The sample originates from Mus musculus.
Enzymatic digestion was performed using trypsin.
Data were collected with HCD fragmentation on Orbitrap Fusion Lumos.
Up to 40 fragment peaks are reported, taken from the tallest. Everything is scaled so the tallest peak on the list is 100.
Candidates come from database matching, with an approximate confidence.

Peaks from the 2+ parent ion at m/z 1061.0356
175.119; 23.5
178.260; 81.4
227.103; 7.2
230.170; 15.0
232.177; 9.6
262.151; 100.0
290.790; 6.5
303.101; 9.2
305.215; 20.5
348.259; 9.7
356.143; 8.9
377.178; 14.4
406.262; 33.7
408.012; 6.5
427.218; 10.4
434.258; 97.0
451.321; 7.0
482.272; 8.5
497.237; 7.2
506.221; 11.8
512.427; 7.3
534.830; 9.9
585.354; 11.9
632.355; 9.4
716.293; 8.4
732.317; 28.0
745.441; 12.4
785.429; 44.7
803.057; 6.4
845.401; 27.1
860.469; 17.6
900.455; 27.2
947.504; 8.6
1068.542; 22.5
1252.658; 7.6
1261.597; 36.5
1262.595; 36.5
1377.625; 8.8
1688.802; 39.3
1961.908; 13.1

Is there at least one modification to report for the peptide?
Yes. Modification list: a TMTpro tag on the N-terminus.

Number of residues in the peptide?
16 residues long.

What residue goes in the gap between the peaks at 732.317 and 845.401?
For a gap of 113.084, the match is leucine or isoleucine (L/I), with residue mass 113.084.

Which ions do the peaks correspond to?
175.119 y1 +R
262.151 y2 +S
377.178 y3 +D
506.221 y4 +E
732.317 y6 +PE
845.401 y7 +L
1261.597 y11
434.258 b1 +(+304.21)-E
632.355 b3 +PT
745.441 b4 +L
860.469 b5 +D
947.504 b6 +S
406.262 a1
227.103 internal PE
356.143 internal PEE
427.218 internal PTLD
305.215 intact tag
1262.595 y11 isotope

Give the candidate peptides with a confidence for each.
- (+304.21)-EPTLDSISELPEEDSR (0.99)

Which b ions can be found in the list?
b1, b3, b4, b5 and b6.

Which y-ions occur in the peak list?
y1, y2, y3, y4, y6, y7 and y11.